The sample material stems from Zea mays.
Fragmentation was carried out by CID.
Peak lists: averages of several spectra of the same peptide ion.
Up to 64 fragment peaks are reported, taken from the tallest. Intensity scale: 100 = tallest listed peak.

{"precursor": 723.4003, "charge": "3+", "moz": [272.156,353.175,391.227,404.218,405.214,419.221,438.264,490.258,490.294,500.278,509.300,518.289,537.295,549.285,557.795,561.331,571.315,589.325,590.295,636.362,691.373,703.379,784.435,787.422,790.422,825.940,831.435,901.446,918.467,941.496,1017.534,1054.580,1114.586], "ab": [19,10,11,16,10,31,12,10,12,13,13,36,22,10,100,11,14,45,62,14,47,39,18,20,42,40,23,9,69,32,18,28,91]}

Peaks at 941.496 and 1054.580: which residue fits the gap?
The spacing comes out at 113.084. That corresponds to leucine or isoleucine (L/I), residue mass 113.084.

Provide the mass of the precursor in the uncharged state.
The neutral mass is 2167.179 Da, from (m/z − 1.00728) × 3.

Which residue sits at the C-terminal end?
Arginine (R).

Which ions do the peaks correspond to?
* 404.218 = y3
* 590.295 = y4
* 703.379 = y5
* 831.435 = y6
* 918.467 = y7
* 1017.534 = y8
* 1114.586 = y9
* 557.795 = y9²⁺
* 691.373 = y12²⁺
* 790.422 = y14²⁺
* 825.940 = y15²⁺
* 272.156 = b3
* 419.221 = b4
* 518.289 = b5
* 589.325 = b6
* 787.422 = b8
* 941.496 = b10
* 1054.580 = b11
* 901.446 = y7-NH3
* 549.285 = y9-NH3²⁺
* 500.278 = b5-H2O
* 571.315 = b6-H2O
* 391.227 = a4
* 490.294 = a5
* 561.331 = a6
* 353.175 = int PTPG

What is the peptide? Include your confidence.
  SALFVAPTPGIPVSQIWTQR [99%]

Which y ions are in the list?
y3, y4, y5, y6, y7, y8, y9, y12, y14 and y15.